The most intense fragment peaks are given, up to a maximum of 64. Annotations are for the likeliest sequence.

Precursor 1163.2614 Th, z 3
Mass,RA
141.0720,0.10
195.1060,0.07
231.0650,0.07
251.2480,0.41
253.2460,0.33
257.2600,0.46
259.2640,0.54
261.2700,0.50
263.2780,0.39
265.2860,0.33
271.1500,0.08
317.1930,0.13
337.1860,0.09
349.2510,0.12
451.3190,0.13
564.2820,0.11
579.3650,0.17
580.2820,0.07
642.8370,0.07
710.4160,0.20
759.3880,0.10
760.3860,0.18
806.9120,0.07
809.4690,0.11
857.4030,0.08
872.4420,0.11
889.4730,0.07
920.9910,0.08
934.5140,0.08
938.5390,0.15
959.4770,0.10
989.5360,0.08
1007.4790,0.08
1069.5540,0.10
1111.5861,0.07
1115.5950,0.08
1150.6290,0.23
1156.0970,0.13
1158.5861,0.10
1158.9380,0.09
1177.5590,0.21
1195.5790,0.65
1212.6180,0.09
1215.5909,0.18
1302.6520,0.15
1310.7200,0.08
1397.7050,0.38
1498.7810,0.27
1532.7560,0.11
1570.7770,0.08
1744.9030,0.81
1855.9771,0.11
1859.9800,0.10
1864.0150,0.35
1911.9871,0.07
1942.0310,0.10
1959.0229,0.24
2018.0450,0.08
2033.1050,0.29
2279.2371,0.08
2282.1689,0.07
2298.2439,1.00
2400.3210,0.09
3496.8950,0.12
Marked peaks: 1744.9030 (y15+), 857.4030 (b5+), 1215.5909 (b9+), 1302.6520 (b10+), 920.9910 (y16-NH3++), 1397.7050 (b11-H2O+), 1498.7810 (b12-H2O+)
First choice: [TMTpro]-SAYC[Carbamidomethyl]ATSVASLTNIITPDLFEGTPEWIAR
Estimated probability: 60%
Lower-ranked matches: [TMTpro]-IGTGMERM[Oxidation]GAGTGFGLELGQTIERTGSGVER - 10%
More than one peptide fits the precursor and some of the fragments.
Neutral mass: 3486.762 Da

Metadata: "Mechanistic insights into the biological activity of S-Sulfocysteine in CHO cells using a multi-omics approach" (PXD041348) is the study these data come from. Sample organism: Cricetulus griseus. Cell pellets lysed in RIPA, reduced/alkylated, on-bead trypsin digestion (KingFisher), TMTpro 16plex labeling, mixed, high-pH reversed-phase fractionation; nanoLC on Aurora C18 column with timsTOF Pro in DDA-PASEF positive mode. Experimental condition: run type: fraction series; strain: CHO-K1 GS; material: cells; extract: tryptic peptides, high pH reversed-phase fraction; fraction: fraction 3. Cleavage enzyme: trypsin. Instrument: timsTOF Pro.